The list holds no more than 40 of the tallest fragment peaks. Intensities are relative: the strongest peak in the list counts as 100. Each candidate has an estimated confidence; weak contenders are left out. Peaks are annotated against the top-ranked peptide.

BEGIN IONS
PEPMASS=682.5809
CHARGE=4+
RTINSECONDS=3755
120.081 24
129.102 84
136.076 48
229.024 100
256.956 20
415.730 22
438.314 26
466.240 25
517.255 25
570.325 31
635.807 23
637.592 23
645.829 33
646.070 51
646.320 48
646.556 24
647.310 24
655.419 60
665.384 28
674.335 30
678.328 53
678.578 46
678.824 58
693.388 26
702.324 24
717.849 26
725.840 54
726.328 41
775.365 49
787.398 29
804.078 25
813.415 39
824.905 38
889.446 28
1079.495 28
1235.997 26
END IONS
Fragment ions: 136.076 (imm. Y); 517.255 (y12+++); 645.829 (y10++); 678.328 (p-NH3++++); 678.578 (p-NH3++++ isotope); 678.824 (p-NH3++++ 2nd isotope); 725.840 (y11++); 775.365 (y12++); 787.398 (b7); 824.905 (y13++); 889.446 (y14++); 1079.495 (b9)
Putative peptide: KNNTDTLYEVVC(cam)LESESERERR (confidence 0.90)
PTMs: carbamidomethylation on C12
Chemical formula: C111H183N35O43S
Calculated monoisotopic mass: 2726.2930 Da
Matched intensity: 37%
Bonds covered: 6 of 21
Protein: Rab GTPase-activating protein 1 (RABGAP1, Q9Y3P9)
Location: 465-486
Protein's organism: Homo sapiens
Neutral mass: 2726.294 Da

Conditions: Material from Homo sapiens was analysed. The sample: material: frontal cortex; clinical group: Alzheimer's disease. The digestion used Lys-N. These are HCD spectra acquired on Orbitrap Eclipse.